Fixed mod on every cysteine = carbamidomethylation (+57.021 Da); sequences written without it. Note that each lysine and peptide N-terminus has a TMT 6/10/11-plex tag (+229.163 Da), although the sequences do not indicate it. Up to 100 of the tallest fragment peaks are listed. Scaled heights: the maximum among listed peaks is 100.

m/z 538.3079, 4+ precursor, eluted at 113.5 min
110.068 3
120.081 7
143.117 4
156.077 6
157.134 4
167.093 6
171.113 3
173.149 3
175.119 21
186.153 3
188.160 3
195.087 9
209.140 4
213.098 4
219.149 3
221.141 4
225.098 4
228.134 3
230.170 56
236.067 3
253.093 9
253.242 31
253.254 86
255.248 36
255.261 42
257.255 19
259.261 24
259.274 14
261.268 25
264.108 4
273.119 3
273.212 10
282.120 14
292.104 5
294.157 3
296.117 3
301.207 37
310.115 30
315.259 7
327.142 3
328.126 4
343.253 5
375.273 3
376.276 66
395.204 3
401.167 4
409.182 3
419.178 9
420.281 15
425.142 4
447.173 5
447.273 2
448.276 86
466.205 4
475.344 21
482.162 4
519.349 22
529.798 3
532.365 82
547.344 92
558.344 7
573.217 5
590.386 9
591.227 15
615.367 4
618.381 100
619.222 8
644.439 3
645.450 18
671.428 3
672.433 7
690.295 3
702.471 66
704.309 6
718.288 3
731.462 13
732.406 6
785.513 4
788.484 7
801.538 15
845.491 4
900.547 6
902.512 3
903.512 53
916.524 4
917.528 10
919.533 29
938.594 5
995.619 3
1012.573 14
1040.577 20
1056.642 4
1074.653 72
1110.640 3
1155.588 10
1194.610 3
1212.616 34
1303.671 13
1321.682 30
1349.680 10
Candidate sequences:
#1 AFVAIGDHN[+0.9840]GHVGLGVK, 99%
Calculated monoisotopic mass: 2149.2050 Da
Mass error: -1.1 ppm
Cleavages seen: 16 of 16
Source protein: Small ribosomal subunit protein uS5 (MGAL_10B072750, A0A8B6HN22)
Position in protein: 170-186
Interpreted peaks: 120.081: immonium F | 143.117: int(VA-CO) | 167.093: int(GH-CO) | 171.113: int(VA) | 195.087: int(GH) | 225.098: int(DH-CO) | 228.134: int(GLG) | 230.170: cleaved tag | 253.093: int(DH) | 273.212: a1 | 294.157: int(GHV) | 301.207: b1 | 310.115: int(GDH) | 376.276: y1 | 409.182: int(N[+0.9840]GHV) | 420.281: a2 | 425.142: int(GDHN[+0.9840]) | 447.173: int(HN[+0.9840]GH) | 448.276: b2 | 475.344: y2 | 519.349: a3 | 532.365: y3 | 547.344: b3 | 590.386: a4 | 618.381: b4 | 645.450: y4 | 702.471: y5 | 731.462: b5 | 788.484: b6 | 801.538: y6 | 903.512: b7 | 938.594: y7 | 995.619: y8 | 1012.573: a8 | 1040.577: b8 | 1110.640: y9 | 1194.610: b10-H2O | 1212.616: b10 | 1321.682: a11 | 1349.680: b11

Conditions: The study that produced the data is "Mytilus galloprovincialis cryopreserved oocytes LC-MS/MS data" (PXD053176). Sample organism: Mytilus galloprovincialis. Cleaved with trypsin. Mass spectrometer: LTQ Orbitrap Elite.